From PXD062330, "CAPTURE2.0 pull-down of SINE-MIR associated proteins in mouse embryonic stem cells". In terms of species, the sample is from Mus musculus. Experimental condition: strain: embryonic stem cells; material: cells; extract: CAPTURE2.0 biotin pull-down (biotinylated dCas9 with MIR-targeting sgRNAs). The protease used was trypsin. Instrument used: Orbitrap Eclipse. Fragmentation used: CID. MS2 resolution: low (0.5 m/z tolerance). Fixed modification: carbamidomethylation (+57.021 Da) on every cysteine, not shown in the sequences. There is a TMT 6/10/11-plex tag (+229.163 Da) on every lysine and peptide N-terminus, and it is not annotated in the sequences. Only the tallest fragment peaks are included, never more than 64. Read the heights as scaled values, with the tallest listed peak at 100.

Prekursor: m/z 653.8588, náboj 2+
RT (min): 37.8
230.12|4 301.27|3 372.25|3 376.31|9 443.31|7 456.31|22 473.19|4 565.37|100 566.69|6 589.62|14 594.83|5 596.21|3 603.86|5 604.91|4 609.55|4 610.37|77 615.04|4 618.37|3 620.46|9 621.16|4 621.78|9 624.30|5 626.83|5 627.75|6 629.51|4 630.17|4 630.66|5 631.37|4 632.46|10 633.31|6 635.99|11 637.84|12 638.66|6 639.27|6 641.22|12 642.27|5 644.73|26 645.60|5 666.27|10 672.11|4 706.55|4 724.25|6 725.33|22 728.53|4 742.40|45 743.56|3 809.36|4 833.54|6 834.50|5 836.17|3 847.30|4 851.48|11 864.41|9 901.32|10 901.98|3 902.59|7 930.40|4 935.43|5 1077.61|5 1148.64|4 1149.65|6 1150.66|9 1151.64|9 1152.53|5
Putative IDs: {"AAAPGLVCYR": 0.90}
Mods: only the fixed ones; Elemental formula: C55[13C]4H96N15[15N]O15S; Monoisotopic mass: 1305.7066 Da; Cleavages seen: 3 of 9; Taxon: Mus musculus; Precursor neutral mass: 1305.703 Da
Explained peaks:
230.12|4[unassigned] 301.27|3[b1] 372.25|3[b2] 376.31|9[unassigned] 443.31|7[b3] 456.31|22[unassigned] 473.19|4[unassigned] 565.37|100[unassigned] 566.69|6[unassigned] 589.62|14[unassigned] 594.83|5[unassigned] 596.21|3[unassigned] 603.86|5[unassigned] 604.91|4[unassigned] 609.55|4[unassigned] 610.37|77[unassigned] 615.04|4[unassigned] 618.37|3[unassigned] 620.46|9[unassigned] 621.16|4[unassigned] 621.78|9[unassigned] 624.30|5[unassigned] 626.83|5[unassigned] 627.75|6[unassigned] 629.51|4[unassigned] 630.17|4[unassigned] 630.66|5[unassigned] 631.37|4[unassigned] 632.46|10[unassigned] 633.31|6[unassigned] 635.99|11[unassigned] 637.84|12[unassigned] 638.66|6[unassigned] 639.27|6[unassigned] 641.22|12[unassigned] 642.27|5[unassigned] 644.73|26[precursor-H2O 2+] 645.60|5[unassigned] 666.27|10[unassigned] 672.11|4[unassigned] 706.55|4[unassigned] 724.25|6[unassigned] 725.33|22[unassigned] 728.53|4[unassigned] 742.40|45[unassigned] 743.56|3[unassigned] 809.36|4[unassigned] 833.54|6[unassigned] 834.50|5[unassigned] 836.17|3[unassigned] 847.30|4[unassigned] 851.48|11[unassigned] 864.41|9[y7] 901.32|10[unassigned] 901.98|3[unassigned] 902.59|7[unassigned] 930.40|4[unassigned] 935.43|5[y8] 1077.61|5[unassigned] 1148.64|4[unassigned] 1149.65|6[unassigned] 1150.66|9[unassigned] 1151.64|9[unassigned] 1152.53|5[unassigned]